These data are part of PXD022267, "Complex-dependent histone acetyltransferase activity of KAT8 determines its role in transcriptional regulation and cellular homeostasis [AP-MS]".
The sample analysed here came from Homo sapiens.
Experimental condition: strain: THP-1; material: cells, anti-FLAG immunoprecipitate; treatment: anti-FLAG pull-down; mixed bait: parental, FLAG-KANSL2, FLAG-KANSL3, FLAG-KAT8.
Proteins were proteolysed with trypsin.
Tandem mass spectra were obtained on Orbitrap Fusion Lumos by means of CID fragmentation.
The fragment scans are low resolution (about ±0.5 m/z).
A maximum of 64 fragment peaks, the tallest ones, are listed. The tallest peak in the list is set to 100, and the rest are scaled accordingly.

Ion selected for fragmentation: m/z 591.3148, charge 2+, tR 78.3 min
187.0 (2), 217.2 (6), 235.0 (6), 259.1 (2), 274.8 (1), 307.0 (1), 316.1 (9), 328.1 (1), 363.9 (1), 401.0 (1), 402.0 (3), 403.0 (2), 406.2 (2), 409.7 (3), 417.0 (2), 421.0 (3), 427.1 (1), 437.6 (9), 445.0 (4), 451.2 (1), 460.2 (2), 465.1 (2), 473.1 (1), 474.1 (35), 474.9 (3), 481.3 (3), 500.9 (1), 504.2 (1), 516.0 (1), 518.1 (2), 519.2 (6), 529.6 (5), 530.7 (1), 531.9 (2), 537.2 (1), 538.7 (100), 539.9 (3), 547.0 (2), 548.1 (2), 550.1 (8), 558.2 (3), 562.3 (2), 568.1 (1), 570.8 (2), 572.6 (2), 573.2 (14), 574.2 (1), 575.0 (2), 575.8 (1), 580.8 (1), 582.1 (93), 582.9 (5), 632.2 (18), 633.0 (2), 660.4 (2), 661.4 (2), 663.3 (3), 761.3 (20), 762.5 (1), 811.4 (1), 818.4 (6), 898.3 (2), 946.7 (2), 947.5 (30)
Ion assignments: 235.0 -> y2, 421.0 -> y4, 550.1 -> y5, 663.3 -> y6, 406.2 -> b1, 519.2 -> b2, 632.2 -> b3, 761.3 -> b4, 818.4 -> b5, 947.5 -> b6, 582.1 -> precursor-H2O^2, 762.5 -> b4 iso1
Best match: (tmtpro)-TLLEGEES
P(correct): 99%
PTMs: a TMTpro tag on the N-terminus
Formula: C44[13C]7H85N9[15N]2O20
Backbone bonds with an ion: 6 of 7
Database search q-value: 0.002
Source protein: Keratin, type II cytoskeletal 1 (KRT1, P04264)
Protein positions: 484-491
Residues the ladder does not order: E7-S8